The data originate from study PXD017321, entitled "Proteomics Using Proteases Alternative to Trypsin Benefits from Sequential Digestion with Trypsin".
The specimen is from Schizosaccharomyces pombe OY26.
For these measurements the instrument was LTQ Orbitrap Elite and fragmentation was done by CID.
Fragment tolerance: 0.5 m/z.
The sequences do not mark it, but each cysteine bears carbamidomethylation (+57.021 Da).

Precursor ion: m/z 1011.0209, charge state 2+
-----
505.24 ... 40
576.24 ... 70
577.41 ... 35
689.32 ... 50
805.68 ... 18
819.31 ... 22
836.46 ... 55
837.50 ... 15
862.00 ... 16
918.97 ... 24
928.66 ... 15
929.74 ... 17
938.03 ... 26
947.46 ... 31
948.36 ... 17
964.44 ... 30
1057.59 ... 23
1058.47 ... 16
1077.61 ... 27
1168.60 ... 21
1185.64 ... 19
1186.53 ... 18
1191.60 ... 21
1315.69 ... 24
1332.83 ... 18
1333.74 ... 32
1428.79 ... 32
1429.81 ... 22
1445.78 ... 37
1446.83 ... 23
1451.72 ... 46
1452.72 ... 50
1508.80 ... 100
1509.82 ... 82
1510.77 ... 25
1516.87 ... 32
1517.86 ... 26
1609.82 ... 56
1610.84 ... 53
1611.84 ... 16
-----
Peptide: ALNITGPYNIQFIAKDNE
How sure: 0.99
Runners-up: -
Modifications: none; Monoisotopic mass: 2020.0266 Da; Mass error: +0.3 ppm; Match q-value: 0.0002; Protein's organism: Schizosaccharomyces pombe; Precursor neutral mass: 2020.027 Da; Residues the ladder does not order: A1-L2, P7-Y8, K15-E18
Interpreted peaks:
-----
505.24 ... 40 = y4
576.24 ... 70 = y5
577.41 ... 35 = y5 iso1
689.32 ... 50 = y6
805.68 ... 18 = y14++
819.31 ... 22 = y7-NH3
836.46 ... 55 = y7
837.50 ... 15 = y7 iso1
862.00 ... 16 = y15++
918.97 ... 24 = y16++
928.66 ... 15 = none
929.74 ... 17 = none
938.03 ... 26 = none
947.46 ... 31 = y8-NH3
948.36 ... 17 = y8-NH3 iso1
964.44 ... 30 = y8
1057.59 ... 23 = b10
1058.47 ... 16 = b10 iso1
1077.61 ... 27 = y9
1168.60 ... 21 = b11-NH3
1185.64 ... 19 = b11
1186.53 ... 18 = none
1191.60 ... 21 = y10
1315.69 ... 24 = b12-NH3
1332.83 ... 18 = b12
1333.74 ... 32 = none
1428.79 ... 32 = b13-NH3
1429.81 ... 22 = b13-NH3 iso1
1445.78 ... 37 = b13
1446.83 ... 23 = b13 iso1
1451.72 ... 46 = y12
1452.72 ... 50 = y12 iso1
1508.80 ... 100 = y13
1509.82 ... 82 = y13 iso1
1510.77 ... 25 = none
1516.87 ... 32 = b14
1517.86 ... 26 = b14 iso1
1609.82 ... 56 = y14
1610.84 ... 53 = y14 iso1
1611.84 ... 16 = none
-----